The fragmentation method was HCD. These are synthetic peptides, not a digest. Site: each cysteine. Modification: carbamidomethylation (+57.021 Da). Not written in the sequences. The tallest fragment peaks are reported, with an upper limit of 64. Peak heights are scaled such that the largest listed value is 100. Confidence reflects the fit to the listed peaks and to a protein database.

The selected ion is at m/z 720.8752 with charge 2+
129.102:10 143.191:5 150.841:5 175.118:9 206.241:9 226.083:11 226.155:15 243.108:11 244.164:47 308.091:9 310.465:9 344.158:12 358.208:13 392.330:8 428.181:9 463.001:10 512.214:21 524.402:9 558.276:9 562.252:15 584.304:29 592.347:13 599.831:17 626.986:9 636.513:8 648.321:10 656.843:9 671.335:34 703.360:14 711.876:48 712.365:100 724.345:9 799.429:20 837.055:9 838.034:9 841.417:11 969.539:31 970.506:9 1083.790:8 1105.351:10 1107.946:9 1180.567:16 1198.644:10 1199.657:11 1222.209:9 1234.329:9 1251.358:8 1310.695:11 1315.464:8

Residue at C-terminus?
That is lysine (K).

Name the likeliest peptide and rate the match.
QNTQGLKSPENPK 0.99

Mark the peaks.
129.102 = y1-H2O, 226.083 = b2-NH3, 226.155 = y2-H2O, 243.108 = b2, 244.164 = y2, 344.158 = b3, 358.208 = y3, 512.214 = b5-NH3, 584.304 = y5, 599.831 = y11++, 648.321 = y12-NH3++, 656.843 = y12++, 671.335 = y6, 711.876 = precursor-H2O++, 712.365 = precursor-NH3++, 799.429 = y7, 969.539 = y9, 1180.567 = b11-NH3, 1198.644 = y11, 1199.657 = y11 iso1

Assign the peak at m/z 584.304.
The peak at m/z 584.304 is assigned to y5, which represents the last 5 residues (PENPK), charge 1+.

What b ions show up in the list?
b2 and b3.